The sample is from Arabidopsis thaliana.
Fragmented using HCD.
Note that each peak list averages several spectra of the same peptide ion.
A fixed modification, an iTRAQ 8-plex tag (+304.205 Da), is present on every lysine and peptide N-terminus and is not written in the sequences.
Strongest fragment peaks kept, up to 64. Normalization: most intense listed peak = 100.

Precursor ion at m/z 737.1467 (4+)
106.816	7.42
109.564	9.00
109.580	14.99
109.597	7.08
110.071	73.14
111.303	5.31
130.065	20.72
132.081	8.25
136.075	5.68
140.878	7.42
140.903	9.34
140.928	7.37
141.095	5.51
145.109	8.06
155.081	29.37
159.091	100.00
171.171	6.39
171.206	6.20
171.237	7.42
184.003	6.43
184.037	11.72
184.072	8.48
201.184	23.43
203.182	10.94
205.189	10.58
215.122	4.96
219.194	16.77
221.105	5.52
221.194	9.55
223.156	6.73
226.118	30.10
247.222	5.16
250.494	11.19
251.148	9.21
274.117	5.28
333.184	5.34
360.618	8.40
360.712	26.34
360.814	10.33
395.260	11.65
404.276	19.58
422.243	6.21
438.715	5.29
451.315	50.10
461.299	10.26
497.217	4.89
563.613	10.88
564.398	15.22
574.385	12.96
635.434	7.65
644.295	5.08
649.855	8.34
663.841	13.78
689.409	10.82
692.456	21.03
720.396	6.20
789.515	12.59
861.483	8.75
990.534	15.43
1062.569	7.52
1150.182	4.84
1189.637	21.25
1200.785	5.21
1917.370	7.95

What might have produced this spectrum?
VGLDTAEAQHLMDGLDWPGAIK
Certainty: 0.99
Could also be: n/a

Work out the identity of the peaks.
159.09: Imm-W; 110.07: Imm-H; 451.32: y1; 226.12: PGA internal; 155.08: PG internal; 1189.64: b9; 692.46: y4; 404.28: b1; 990.53: b7; 564.40: y2; 663.84: b10++; 574.39: b3; 789.52: y5; 395.26: y5++; 689.41: b4; 461.30: b2; 251.15: HL internal; 861.48: b6; 635.43: y3; 223.16: HL-CO internal; 720.40: b11++; 497.22: HLMD internal

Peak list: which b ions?
b1, b2, b3, b4, b6, b7, b9, b10 and b11.